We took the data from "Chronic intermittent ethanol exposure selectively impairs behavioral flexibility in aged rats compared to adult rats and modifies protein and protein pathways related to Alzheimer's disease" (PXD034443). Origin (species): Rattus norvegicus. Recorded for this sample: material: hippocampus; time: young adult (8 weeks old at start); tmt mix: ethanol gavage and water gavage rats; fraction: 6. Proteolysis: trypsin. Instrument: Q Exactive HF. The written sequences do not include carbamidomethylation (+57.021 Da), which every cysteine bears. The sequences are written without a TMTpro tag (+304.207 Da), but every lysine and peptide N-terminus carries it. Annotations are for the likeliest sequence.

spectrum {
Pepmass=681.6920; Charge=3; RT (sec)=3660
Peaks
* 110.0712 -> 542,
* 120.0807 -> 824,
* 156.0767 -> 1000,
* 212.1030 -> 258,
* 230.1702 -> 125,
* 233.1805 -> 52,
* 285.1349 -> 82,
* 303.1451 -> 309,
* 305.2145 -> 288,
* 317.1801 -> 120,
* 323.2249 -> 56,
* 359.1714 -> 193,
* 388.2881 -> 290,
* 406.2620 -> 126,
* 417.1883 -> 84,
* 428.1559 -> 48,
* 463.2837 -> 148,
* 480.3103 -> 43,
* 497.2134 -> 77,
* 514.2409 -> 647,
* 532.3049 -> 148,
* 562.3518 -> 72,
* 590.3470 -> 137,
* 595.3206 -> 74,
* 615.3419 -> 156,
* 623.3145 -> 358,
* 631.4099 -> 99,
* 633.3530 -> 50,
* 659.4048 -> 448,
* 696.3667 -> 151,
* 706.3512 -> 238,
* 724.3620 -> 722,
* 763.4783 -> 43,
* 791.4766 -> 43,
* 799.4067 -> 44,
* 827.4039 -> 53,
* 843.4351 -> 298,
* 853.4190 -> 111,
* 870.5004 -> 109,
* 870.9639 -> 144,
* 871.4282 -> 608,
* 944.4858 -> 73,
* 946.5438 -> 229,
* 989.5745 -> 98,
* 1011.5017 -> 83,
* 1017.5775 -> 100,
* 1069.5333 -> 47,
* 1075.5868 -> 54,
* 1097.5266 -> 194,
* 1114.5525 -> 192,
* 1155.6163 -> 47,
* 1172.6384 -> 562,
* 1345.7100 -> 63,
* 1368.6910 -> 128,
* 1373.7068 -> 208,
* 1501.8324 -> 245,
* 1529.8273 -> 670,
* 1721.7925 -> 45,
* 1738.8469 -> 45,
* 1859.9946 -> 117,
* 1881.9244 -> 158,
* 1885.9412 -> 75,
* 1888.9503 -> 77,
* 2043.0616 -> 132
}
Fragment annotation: imm H = 110.0712 | imm F = 120.0807 | y1 = 156.0767 | int(PN) = 212.1030 | y2-H2O = 285.1349 | y2 = 303.1451 | tag ion = 305.2145 | int(PNF) = 359.1714 | b1 = 406.2620 | y3 = 417.1883 | b2 = 463.2837 | y4-NH3 = 497.2134 | y4 = 514.2409 | int(EK) = 562.3518 | a3 = 595.3206 | b3 = 623.3145 | int(PEK) = 659.4048 | a4 = 696.3667 | b4-H2O = 706.3512 | b4 = 724.3620 | int(KPNF) = 791.4766 | a5 = 843.4351 | b5-H2O = 853.4190 | int(PEKPN) = 870.5004 | b10++ = 870.9639 | b5 = 871.4282 | y5 = 946.5438 | a7 = 1069.5333 | y6 = 1075.5868 | b7 = 1097.5266 | y7-NH3 = 1155.6163 | y7 = 1172.6384 | a8 = 1501.8324 | b8 = 1529.8273 | prec = 2043.0616
Candidate: TGCTFPEKPNFH
Conf.: 99%
Mods: only the fixed ones
Precursor error: +0.0 ppm
Intensity explained: 78%
Bonds covered: 11 of 11
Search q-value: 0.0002
From protein: Adenosine kinase (Adk, A0A0G2K6X9)
Protein positions: 392-403
Protein's organism: Rattus norvegicus
Neutral mass: 2042.054 Da
Stretches of unproven order: none